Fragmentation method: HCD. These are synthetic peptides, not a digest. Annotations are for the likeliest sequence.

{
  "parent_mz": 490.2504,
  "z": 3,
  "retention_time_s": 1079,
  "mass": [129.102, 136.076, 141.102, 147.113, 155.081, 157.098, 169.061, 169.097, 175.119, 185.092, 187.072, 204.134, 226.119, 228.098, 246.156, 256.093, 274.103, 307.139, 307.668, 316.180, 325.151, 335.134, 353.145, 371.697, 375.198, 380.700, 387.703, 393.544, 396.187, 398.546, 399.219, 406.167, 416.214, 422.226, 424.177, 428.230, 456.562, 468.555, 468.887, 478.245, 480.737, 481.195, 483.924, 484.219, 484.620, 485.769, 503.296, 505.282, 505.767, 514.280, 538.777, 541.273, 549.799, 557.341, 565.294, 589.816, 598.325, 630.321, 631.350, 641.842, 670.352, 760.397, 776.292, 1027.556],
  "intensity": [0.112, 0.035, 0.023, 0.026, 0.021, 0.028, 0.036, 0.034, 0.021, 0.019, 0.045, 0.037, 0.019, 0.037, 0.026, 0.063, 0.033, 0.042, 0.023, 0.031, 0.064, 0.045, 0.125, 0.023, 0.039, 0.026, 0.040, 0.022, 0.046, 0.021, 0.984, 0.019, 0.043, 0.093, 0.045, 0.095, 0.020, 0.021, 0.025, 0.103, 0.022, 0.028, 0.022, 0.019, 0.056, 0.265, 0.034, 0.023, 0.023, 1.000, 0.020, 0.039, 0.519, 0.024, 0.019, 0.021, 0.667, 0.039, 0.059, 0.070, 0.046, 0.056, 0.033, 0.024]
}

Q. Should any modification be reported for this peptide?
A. No, nothing to report.

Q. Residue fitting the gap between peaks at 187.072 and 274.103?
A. The spacing comes out at 87.031. That corresponds to serine (S), residue mass 87.032.

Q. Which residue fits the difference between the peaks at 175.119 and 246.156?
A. The separation is 71.037, consistent with alanine (A) at residue mass 71.037.

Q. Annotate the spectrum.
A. 175.12 -> y1 | 246.16 -> y2 | 375.20 -> y3 | 503.30 -> y4 | 631.35 -> y5 | 316.18 -> y5(2+) | 760.40 -> y6 | 380.70 -> y6(2+) | 485.77 -> y8(2+) | 1027.56 -> y9 | 514.28 -> y9(2+) | 549.80 -> y10(2+) | 598.33 -> y11(2+) | 399.22 -> y11(3+) | 641.84 -> y12(2+) | 428.23 -> y12(3+) | 670.35 -> y13(2+) | 187.07 -> b2 | 274.10 -> b3 | 307.67 -> y5-NH3(2+) | 371.70 -> y6-H2O(2+) | 505.77 -> y9-NH3(2+) | 589.82 -> y11-NH3(2+) | 169.06 -> b2-H2O | 256.09 -> b3-H2O | 353.15 -> b4-H2O | 538.78 -> b11-H2O(2+) | 141.10 -> internal-PA-CO | 155.08 -> internal-GP | 157.10 -> internal-SP-CO | 169.10 -> internal-PA | 185.09 -> internal-SP | 226.12 -> internal-PAG | 565.29 -> internal-PAGPIE

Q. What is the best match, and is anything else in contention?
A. EGSPAGPIEQKEAR
How sure: 0.99
Could also be: none found